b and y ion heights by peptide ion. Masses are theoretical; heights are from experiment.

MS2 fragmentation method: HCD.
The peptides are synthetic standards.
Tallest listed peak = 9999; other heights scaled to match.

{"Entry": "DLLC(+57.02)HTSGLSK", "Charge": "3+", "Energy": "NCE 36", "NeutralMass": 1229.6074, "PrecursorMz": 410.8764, "mz_values": [147.11, 229.12, 234.14, 347.23, 365.20, 404.25, 445.21, 491.28, 592.33, 729.39, 889.42], "intensity_values": [6118, 2978, 9999, 768, 3098, 2439, 2700, 5087, 6869, 4140, 1028], "ion": ["y1", "b2", "y2", "y3", "y7^2", "y4", "y8^2", "y5", "y6", "y7", "y8"]}

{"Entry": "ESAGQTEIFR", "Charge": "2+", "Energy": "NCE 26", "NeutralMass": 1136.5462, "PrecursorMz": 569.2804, "mz_values": [175.12, 217.08, 288.12, 322.19, 333.18, 345.14, 397.21, 425.72, 435.27, 461.24, 473.20, 504.76, 564.31, 574.25, 665.36, 703.29, 793.42, 816.37, 850.44, 921.48, 963.44, 1008.51], "intensity_values": [1573, 1416, 420, 4328, 45, 311, 786, 437, 3320, 1240, 453, 795, 4104, 176, 9999, 97, 1723, 120, 4150, 2578, 44, 260], "ion": ["y1", "b2", "b3", "y2", "y5^2", "b4", "y6^2", "y7^2", "y3", "y8^2", "b5", "y9^2", "y4", "b6", "y5", "b7", "y6", "b8", "y7", "y8", "b9", "y9"]}

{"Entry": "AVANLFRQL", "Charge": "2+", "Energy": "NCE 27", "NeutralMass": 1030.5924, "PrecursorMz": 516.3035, "mz_values": [132.10, 171.11, 242.15, 260.16, 338.71, 356.19, 386.73, 395.73, 416.26, 431.25, 450.76, 469.28, 480.78, 563.33, 616.35, 676.41, 772.45, 790.46, 861.49, 900.51, 960.56], "intensity_values": [447, 3584, 1080, 204, 105, 555, 89, 200, 1346, 522, 411, 714, 202, 5253, 64, 2447, 674, 3940, 9999, 482, 133], "ion": ["y1", "b2", "b3", "y2", "y5^2", "b4", "b7^2", "y6^2", "y3", "y7^2", "b8^2", "b5", "y8^2", "y4", "b6", "y5", "b7", "y6", "y7", "b8", "y8"]}